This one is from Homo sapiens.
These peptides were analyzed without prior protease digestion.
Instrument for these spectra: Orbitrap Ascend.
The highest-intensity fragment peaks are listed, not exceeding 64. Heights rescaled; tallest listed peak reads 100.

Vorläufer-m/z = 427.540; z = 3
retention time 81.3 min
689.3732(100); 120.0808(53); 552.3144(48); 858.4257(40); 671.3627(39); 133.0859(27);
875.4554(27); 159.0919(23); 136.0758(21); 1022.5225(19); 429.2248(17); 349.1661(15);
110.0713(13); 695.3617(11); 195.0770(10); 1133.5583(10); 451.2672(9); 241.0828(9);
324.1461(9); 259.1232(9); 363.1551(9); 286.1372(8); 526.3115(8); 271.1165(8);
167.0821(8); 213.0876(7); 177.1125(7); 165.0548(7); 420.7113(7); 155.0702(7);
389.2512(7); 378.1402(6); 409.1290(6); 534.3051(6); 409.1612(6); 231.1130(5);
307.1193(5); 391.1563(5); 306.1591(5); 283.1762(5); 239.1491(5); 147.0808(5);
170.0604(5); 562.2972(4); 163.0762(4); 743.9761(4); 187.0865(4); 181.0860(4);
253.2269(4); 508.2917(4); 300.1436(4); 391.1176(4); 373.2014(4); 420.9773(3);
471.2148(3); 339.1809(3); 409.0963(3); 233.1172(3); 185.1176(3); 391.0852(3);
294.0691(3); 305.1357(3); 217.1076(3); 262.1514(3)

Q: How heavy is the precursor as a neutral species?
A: With 1.00728 as the proton mass, (m/z − 1.00728) × 3 = 1279.598 Da.

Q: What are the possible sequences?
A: EEFWHTIRY
Confidence: 0.99

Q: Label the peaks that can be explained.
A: 689.3732 = y5 | 120.0808 = Imm-F | 552.3144 = y4 | 858.4257 = y6-NH3 | 671.3627 = y5-H2O | 875.4554 = y6 | 159.0919 = Imm-W | 136.0758 = Imm-Y | 1022.5225 = y7 | 429.2248 = y6-H2O^2 | 110.0713 = Imm-H | 1133.5583 = y8-H2O | 451.2672 = y3 | 241.0828 = b2-H2O | 324.1461 = WH internal | 534.3051 = y4-H2O | 471.2148 = FWH internal

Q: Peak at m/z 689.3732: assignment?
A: The signal at m/z 689.3732 is annotated y5: the last 5 residues (HTIRY), charge 1+.

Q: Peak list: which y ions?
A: y3, y4, y5, y6 and y7.